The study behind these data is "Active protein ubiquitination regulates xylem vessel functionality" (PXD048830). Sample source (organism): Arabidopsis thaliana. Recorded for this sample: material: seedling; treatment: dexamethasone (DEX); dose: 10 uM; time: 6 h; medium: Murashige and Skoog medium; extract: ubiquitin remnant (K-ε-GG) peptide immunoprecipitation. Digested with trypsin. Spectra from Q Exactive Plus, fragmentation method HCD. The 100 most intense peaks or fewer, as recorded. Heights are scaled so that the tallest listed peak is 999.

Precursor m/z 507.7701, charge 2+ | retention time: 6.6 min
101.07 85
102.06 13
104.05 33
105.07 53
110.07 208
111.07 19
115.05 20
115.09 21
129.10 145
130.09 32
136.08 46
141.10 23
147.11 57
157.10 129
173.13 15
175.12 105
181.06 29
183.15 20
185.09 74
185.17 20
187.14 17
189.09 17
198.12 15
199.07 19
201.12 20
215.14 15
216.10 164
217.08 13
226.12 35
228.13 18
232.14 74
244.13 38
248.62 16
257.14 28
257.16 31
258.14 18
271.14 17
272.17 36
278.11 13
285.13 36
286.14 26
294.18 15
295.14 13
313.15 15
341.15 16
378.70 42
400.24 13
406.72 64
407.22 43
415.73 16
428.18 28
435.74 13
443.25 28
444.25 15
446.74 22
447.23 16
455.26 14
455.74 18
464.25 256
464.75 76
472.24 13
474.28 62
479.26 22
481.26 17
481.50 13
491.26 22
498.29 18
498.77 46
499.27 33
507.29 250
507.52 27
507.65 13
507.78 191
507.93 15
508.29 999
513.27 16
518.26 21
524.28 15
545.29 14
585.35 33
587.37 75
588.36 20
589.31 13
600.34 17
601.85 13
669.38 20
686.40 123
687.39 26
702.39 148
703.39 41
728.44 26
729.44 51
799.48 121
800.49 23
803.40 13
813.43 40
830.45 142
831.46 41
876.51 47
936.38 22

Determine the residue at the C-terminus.
Residue: arginine (R).

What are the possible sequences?
SPQDLK[GG]GR (almost certain, 99%)

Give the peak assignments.
y(1) 175.12
y(2) 232.14
y(3) 474.28
y(4) 587.37
y(4)++ 294.18
y(5) 702.39
y(6) 830.45
y(6)++ 415.73
y(7)++ 464.25
b(2) 185.09
b(3) 313.15
b(4) 428.18
y(6)-NH3 813.43
y(6)-H2O++ 406.72
y(6)-NH3++ 407.22
y(7)-H2O++ 455.26
y(7)-NH3++ 455.74
b(3)-H2O 295.14
a(2) 157.10
precursor-H2O++ 498.77
int PQD 341.15
imm Q 101.07
y(7)++ 13C 464.75
precursor-H2O++ 13C 499.27
y(4) 13C 588.36
y(5) 13C 703.39
y(6) 13C 831.46

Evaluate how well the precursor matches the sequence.
Compared with the calculated m/z (507.7700), the error amounts to +0.2 ppm.

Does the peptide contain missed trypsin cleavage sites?
Zero.

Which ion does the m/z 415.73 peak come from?
The peak at m/z 415.73 is the ion y(6)++, which here means the last 6 residues (QDLKGR), charge 2+.

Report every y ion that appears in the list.
y1, y2, y3, y4, y5, y6 and y7.